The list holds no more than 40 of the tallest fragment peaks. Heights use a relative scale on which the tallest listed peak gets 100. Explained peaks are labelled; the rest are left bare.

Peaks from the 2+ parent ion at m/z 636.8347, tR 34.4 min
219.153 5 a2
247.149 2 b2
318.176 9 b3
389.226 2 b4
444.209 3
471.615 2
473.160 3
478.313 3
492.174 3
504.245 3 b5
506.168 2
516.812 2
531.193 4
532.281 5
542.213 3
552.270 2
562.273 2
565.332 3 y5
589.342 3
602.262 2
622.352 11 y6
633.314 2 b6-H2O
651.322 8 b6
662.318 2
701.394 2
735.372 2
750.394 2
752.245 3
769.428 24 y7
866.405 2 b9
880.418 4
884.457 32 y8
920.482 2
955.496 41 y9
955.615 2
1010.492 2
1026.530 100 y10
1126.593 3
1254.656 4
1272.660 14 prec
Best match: FVAADFGSAIFK, 0.99
Modified residues: none
Chemical formula: C62H89N13O16
Precursor mass error: -0.1 ppm
Matched intensity: 80%
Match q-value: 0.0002
Peptide ends: one end was not made by the enzyme
Residues the ladder does not order: F1-V2, S8-A9, I10-K12

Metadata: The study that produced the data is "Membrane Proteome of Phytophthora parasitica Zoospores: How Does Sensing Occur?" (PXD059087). Sample: Phytophthora nicotianae. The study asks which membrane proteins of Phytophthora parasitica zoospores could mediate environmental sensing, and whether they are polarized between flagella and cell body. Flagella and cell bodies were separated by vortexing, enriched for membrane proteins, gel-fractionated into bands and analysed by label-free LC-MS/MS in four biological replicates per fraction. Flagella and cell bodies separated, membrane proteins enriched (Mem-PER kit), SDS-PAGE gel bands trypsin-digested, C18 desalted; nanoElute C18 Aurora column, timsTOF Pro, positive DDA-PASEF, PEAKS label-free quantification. Sample details: material: zoospore flagella membrane fraction; time: zoospore stage; medium: V8 liquid medium, then 2% water agar for 7 days, zoospores released in water; extract: membrane-enriched (Mem-PER), SDS-PAGE gel band in-gel tryptic digest. The digestion used trypsin. Source instrument: timsTOF Pro.